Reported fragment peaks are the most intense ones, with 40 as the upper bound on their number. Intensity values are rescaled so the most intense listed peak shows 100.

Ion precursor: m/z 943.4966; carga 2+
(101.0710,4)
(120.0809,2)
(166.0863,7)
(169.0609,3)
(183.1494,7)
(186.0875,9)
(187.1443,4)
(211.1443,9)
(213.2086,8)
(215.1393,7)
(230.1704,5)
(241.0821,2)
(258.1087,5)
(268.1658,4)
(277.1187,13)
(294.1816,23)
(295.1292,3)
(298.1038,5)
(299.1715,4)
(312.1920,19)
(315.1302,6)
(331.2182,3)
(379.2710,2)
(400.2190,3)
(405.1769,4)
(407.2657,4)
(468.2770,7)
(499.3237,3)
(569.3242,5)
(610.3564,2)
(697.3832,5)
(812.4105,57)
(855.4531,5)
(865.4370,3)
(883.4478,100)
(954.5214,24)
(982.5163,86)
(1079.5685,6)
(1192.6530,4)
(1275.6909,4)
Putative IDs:
* [+229.1629]-THTQDAVPLTLGQEF (confidence 99%)
Mods: a TMT 6/10/11-plex tag on the N-terminus | Molecular formula: C81[13C]4H133N20[15N]O27 | Monoisotopic mass: 1884.9784 Da | Share of listed intensity explained: 94% | Backbone bonds with an ion: 11 of 14 | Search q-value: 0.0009 | Protein: Fumarate hydratase, mitochondrial (FH, P07954) | Location: 234-248 | Neutral mass: 1884.979 Da | Peptide ends: one end was not made by the enzyme | Residues the ladder does not order: T10-Q13
Matched peaks:
166.0863	y1
295.1292	y2
331.2182	b1
468.2770	b2
569.3242	b3
697.3832	b4
812.4105	b5
883.4478	b6
982.5163	b7
1079.5685	b8
1192.6530	b9
277.1187	y2-H2O
405.1769	y3-H2O
865.4370	b6-H2O
1275.6909	b10-H2O
855.4531	a6
954.5214	a7
183.1494	PL-CO internal
186.0875	GQ internal
187.1443	LT-CO internal
211.1443	PL internal
215.1393	LT internal
258.1087	QE internal
268.1658	AVP internal
294.1816	PLT-H2O internal
299.1715	LGQ internal
312.1920	PLT internal
315.1302	QDA internal
400.2190	TLGQ internal
610.3564	PLTLGQ internal
101.0710	imm. Q
120.0809	imm. F
230.1704	cleaved tag

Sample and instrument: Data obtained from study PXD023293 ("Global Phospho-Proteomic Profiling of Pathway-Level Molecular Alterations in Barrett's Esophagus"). The material is from Homo sapiens. The digestion used trypsin. Note that the instrument was Q Exactive HF-X. Fragments with a clear isotope pattern were recalculated as singly charged ions.